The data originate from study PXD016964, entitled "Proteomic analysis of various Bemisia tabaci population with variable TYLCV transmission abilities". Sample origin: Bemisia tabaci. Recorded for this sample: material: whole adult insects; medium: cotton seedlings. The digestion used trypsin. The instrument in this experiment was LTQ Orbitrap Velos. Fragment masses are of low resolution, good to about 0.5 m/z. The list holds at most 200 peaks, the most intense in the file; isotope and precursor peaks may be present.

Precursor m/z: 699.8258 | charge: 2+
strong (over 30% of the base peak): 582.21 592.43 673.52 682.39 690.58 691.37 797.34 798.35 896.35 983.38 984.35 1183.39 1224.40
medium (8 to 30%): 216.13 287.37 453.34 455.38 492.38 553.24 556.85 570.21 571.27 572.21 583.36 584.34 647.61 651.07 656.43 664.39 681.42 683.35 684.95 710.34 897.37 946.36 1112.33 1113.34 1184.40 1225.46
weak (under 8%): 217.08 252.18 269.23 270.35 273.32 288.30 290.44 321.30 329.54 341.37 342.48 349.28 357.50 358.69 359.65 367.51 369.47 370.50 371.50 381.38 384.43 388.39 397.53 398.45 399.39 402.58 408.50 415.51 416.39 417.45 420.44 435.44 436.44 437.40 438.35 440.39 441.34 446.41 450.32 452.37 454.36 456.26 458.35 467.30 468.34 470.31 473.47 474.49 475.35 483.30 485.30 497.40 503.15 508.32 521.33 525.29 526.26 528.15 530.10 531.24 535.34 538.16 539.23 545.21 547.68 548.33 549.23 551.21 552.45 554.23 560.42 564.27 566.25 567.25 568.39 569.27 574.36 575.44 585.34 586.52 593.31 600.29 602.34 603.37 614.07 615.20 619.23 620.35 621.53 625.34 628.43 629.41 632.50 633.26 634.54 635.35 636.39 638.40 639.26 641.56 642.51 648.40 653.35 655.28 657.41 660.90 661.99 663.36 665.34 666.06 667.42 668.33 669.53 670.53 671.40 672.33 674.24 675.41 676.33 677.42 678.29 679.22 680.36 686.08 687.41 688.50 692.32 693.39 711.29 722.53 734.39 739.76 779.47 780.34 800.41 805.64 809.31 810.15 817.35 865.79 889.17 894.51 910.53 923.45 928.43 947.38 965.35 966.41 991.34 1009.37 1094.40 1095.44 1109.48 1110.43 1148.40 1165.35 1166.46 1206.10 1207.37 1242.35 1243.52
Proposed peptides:
1. SQAESVSKEYDR - secure, 99%
Calculated mass: 1397.6423 Da
Mass error: -3.7 ppm
Explained intensity: 51%
Cleavages seen: 11 of 11
Protein: Endoplasmic reticulum transmembrane protein (BEMITA_LOCUS5146, A0A9P0EZV1)
Position in protein: 190-201
Taxon: Bemisia tabaci
Residues whose order the peaks leave open: none
Assigned peaks: 216.13: b2, 492.38: y8++, 503.15: b5, 556.85: y9++, 582.21: y4, 583.36: y4 iso1, 592.43: y10++, 656.43: y11++, 690.58: prec-H2O++, 710.34: y5, 711.29: y5 iso1, 797.34: y6, 798.35: y6 iso1, 817.35: b8, 896.35: y7, 897.37: y7 iso1, 928.43: b9-H2O, 946.36: b9, 947.38: b9 iso1, 965.35: y8-H2O, 983.38: y8, 984.35: y8 iso1, 1094.40: y9-H2O, 1109.48: b10, 1112.33: y9, 1113.34: y9 iso1, 1183.39: y10, 1184.40: y10 iso1, 1224.40: b11, 1225.46: b11 iso1